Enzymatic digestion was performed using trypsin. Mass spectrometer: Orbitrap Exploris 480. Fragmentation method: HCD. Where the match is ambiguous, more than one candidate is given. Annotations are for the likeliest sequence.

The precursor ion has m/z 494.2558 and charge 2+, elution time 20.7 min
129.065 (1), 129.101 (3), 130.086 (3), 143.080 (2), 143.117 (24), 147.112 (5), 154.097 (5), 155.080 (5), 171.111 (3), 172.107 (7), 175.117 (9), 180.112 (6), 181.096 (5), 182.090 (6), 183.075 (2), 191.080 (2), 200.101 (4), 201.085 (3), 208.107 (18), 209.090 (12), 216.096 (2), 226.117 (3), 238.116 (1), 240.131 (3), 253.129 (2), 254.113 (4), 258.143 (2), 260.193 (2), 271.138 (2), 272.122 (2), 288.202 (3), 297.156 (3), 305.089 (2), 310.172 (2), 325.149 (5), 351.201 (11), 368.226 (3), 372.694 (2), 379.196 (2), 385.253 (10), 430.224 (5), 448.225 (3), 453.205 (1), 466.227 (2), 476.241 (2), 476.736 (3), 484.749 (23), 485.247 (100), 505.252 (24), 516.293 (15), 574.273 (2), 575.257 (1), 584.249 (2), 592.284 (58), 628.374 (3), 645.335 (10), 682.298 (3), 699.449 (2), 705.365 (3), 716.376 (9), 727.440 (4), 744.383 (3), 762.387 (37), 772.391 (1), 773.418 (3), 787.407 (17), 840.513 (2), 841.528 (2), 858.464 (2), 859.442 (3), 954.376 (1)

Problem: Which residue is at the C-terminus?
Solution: Residue: arginine (R).

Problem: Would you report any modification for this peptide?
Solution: Yes. Modification list: carbamidomethylation on C7.

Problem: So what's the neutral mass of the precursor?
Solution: The neutral mass is 986.497 Da, from (m/z − 1.00728) × 2.

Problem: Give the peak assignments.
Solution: int(GL-CO) = 143.12; int(PG) = 155.08; int(GL) = 171.11; y1 = 175.12; b2-H2O = 208.11; b2-NH3 = 209.09; b2 = 226.12; int(GLS-H2O) = 240.13; y4^2 = 253.13; int(GLS) = 258.14; y2 = 288.20; int(SGC(cam)) = 305.09; y7-H2O^2 = 372.69; b4-NH3 = 379.20; y8^2 = 430.22; b5-NH3 = 466.23; parent-H2O^2 = 485.25; y4 = 505.25; y5-H2O = 574.27; y5-NH3 = 575.26; y5 = 592.28; b7-H2O = 682.30; y6 = 705.37; y7-H2O = 744.38; y7 = 762.39; y8 = 859.44

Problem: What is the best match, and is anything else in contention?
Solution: QPGLSGC(cam)LR (0.99)

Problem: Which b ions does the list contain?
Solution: b2.

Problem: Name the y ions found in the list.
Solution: y1, y2, y4, y5, y6, y7 and y8.

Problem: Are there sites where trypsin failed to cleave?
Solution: No missed cleavages.

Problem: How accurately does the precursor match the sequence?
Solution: Referenced to the computed m/z of 494.2557, the error is +0.3 ppm.